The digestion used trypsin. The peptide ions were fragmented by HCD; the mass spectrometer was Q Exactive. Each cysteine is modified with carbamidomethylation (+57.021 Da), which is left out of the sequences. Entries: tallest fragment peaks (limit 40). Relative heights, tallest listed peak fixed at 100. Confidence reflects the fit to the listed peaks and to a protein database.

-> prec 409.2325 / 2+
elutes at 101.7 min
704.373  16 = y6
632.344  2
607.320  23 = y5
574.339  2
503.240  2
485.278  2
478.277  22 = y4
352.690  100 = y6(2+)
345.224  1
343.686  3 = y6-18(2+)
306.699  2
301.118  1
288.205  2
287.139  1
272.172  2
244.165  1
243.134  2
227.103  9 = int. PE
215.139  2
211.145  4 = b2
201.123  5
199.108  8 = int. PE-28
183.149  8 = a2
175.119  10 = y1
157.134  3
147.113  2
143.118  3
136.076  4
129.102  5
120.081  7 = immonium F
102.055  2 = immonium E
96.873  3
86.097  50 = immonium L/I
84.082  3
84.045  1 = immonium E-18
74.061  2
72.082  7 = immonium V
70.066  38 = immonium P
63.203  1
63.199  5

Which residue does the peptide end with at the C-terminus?
That is arginine (R).

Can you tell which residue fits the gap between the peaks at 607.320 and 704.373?
Observed difference: 97.053. Matching residue: proline (P). Residue mass: 97.053.

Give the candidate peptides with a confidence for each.
LPEGFVR (strong, 90%)

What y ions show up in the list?
y1, y4, y5 and y6.

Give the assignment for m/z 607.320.
m/z 607.320 is labelled y5, which refers to the last 5 residues (EGFVR), charge 1+.